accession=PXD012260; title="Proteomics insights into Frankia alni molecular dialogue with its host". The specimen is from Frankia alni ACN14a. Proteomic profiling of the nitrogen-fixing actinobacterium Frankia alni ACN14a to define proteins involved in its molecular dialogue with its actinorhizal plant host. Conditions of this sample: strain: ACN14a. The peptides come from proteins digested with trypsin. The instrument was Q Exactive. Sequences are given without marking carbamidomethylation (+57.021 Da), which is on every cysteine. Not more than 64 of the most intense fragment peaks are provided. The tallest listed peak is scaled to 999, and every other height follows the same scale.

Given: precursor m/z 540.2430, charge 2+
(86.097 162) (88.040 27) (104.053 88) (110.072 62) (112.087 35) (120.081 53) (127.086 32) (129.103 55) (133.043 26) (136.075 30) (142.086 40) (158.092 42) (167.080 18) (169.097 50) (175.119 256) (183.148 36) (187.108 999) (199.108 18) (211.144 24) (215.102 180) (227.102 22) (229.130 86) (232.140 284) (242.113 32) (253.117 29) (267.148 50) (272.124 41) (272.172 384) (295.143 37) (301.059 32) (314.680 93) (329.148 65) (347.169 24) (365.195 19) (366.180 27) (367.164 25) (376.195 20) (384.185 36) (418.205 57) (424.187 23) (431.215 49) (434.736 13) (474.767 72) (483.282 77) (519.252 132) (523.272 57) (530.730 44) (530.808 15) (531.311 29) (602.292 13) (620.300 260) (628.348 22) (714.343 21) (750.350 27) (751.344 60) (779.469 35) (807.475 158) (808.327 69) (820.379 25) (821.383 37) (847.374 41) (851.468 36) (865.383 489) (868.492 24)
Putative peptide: DVGGMTTADGR [99%]
Theoretical neutral mass: 1078.4713 Da; Intensity explained: 58%; Cleavages seen: 9 of 10; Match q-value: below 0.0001; From protein: Tyrosine specific protein phosphatase (FRAAL1993, Q0RP91); Residues: 35-45; Taxon: Frankia alni; Precursor neutral mass: 1078.471 Da; Residues whose order the peaks leave open: D1-V2
Labelled peaks: 88.040 -> a1, 104.053 -> imm. M, 112.087 -> imm. R-NH3, 158.092 -> y1-NH3, 175.119 -> y1, 187.108 -> a2, 215.102 -> b2, 232.140 -> y2, 272.124 -> b3, 329.148 -> b4, 347.169 -> y3, 367.164 -> y7-H2O²⁺, 418.205 -> y4, 424.187 -> y9-H2O²⁺, 519.252 -> y5, 602.292 -> y6-H2O, 620.300 -> y6, 751.344 -> y7, 847.374 -> y9-H2O, 865.383 -> y9